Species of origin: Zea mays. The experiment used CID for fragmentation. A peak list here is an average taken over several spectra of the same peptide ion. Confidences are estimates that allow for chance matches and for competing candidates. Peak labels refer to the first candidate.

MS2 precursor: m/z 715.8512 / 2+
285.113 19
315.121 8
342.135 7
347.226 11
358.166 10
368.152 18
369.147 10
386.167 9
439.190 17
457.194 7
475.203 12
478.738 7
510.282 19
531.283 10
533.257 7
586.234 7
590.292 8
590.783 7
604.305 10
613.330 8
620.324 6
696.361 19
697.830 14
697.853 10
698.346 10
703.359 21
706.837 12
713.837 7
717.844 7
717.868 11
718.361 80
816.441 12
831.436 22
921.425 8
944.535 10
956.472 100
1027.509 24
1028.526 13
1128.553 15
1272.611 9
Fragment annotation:
m/z 347.23: y3
m/z 510.28: y4
m/z 696.36: y5
m/z 956.47: y7
m/z 478.74: y7^2+
m/z 1027.51: y8
m/z 1128.55: y9
m/z 1272.61: y11
m/z 475.20: b6
m/z 285.11: b4-H2O
m/z 386.17: b5-H2O
m/z 457.19: b6-H2O
m/z 706.84: prec-H2O^2+
m/z 1028.53: y8 M+1
Top candidate: ASGSTAPYWYSIK 0.99
Intensity explained: 44%; Residues the ladder does not order: A1-S2, G3-S4, P7-Y8, S11-K13